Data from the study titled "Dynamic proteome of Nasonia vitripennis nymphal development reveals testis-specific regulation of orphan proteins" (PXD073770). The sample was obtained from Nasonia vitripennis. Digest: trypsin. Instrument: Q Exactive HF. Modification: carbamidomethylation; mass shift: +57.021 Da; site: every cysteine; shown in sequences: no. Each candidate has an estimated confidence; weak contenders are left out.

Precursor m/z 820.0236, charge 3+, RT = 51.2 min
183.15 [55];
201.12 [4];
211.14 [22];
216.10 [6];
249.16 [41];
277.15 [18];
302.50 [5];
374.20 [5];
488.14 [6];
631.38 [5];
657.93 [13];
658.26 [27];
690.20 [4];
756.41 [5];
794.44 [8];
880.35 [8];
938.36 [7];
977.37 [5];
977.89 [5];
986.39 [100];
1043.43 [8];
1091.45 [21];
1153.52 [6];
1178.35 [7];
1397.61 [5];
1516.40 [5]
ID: IYPLPDCDSDEDEDYKEQVK
P(correct): 90%
Modified residues: only the fixed ones; Molecular formula: C105H156N24O42S; From protein: Septin (100114230, A0A7M7M2C1); Precursor neutral mass: 2457.049 Da
Fragment matches: 183.15 = int PL-CO | 211.14 = int PL | 249.16 = a2 | 277.15 = b2 | 374.20 = b3 | 488.14 = int PDCD | 631.38 = y5 | 690.20 = int PDCDSD | 794.44 = y6 | 880.35 = y14++ | 977.37 = y16-H2O++ | 977.89 = y16-NH3++ | 986.39 = y16++ | 1043.43 = b9-H2O | 1091.45 = y18++ | 1153.52 = y9 | 1397.61 = y11